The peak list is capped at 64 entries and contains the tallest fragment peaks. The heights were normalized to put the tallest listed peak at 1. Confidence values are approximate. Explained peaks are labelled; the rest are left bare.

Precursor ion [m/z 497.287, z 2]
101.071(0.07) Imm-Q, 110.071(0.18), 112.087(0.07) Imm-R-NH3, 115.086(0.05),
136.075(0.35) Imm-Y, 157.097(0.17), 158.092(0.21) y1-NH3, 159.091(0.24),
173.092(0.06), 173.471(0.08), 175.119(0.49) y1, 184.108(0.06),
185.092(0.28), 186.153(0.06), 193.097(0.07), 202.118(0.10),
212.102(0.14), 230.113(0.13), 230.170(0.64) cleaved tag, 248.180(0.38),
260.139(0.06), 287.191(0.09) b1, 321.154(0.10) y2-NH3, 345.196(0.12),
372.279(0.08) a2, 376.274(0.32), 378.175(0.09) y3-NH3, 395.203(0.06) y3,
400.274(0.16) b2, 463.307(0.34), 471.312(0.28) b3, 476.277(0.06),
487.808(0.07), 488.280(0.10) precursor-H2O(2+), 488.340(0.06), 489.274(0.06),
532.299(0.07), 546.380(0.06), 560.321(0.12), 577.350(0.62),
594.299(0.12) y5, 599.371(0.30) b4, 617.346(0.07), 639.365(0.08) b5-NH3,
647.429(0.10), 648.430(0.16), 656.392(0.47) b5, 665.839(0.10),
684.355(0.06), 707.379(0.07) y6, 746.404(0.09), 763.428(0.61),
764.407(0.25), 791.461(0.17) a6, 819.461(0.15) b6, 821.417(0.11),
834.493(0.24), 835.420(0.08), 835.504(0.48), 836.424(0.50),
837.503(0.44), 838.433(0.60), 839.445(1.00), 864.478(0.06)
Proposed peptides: {"[TMT6plex]-GIAQGYR": "99%"}
Mods: a TMT 6/10/11-plex tag on the N-terminus; Elemental formula: C41[13C]4H73N12[15N]O12; Share of listed intensity explained: 32%; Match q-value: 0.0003; Protein match: RING zinc finger-like domain-containing protein (CTHT_0009790, G0S0F0); Position in protein: 107-113; Precursor neutral mass: 992.559 Da

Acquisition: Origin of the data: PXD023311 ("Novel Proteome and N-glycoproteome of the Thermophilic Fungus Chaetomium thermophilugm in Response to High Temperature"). Biological source: Thermochaetoides thermophila. The sample: strain: CGMCC 3.17990; material: mycelium; medium: CCM medium; time: 3 days growth; temperature: 30, 50 and 55 °C mixed in one TMT set; fraction: 17. The proteins had been digested by trypsin. Acquisition details: instrument Q Exactive Plus, fragmentation HCD.